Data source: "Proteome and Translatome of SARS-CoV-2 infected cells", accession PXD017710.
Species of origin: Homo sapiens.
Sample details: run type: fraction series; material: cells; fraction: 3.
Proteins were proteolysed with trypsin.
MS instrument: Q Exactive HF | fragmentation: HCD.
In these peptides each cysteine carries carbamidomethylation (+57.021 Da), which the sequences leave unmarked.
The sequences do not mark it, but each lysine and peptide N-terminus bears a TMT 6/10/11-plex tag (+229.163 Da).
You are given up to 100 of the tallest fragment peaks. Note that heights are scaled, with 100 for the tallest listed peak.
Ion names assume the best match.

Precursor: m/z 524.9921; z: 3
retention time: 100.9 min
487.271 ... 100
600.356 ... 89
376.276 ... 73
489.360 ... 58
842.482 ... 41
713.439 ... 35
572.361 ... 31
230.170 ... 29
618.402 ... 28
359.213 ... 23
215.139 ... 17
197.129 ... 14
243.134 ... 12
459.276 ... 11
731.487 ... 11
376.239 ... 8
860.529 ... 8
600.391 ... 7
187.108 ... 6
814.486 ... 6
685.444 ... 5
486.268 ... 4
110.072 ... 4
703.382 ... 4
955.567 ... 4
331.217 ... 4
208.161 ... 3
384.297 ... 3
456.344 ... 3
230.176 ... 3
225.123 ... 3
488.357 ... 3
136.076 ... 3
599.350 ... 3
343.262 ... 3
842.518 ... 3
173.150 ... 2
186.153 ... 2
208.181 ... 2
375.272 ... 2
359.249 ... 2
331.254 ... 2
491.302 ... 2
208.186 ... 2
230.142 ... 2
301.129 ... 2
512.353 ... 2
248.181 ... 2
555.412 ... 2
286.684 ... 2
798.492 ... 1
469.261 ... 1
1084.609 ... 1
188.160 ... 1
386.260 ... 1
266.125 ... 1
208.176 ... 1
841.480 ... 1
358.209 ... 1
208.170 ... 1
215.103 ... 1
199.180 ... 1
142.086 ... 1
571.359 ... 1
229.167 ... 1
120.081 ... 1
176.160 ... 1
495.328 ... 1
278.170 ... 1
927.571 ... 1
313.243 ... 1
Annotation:
ion	m/z
y(1)	376.276
y(2)	489.360
y(3)	618.402
y(4)	731.487
y(5)	860.529
b(1)	359.213
b(2)	487.271
b(3)	600.356
b(4)	713.439
b(5)	842.482
b(6)	955.567
b(7)	1084.609
y(1)-NH3	359.249
y(3)-H2O	600.391
y(5)-H2O	842.518
b(2)-H2O	469.261
a(1)	331.217
a(2)	459.276
a(3)	572.361
a(4)	685.444
a(5)	814.486
a(6)	927.571
int IE-CO	215.139
int IE-H2O	225.123
int IE	243.134
whole tag	230.170
Top candidate: EQIIELELK - 99%
Mods: only the fixed ones
Elemental formula: C66[13C]8H127N13[15N]2O21
Calculated mass: 1571.9540 Da
Mass error: +0.3 ppm
Matched intensity: 84%
Bond coverage: 8 of 8
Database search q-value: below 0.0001
Organism: Homo sapiens
Residues whose order the peaks leave open: none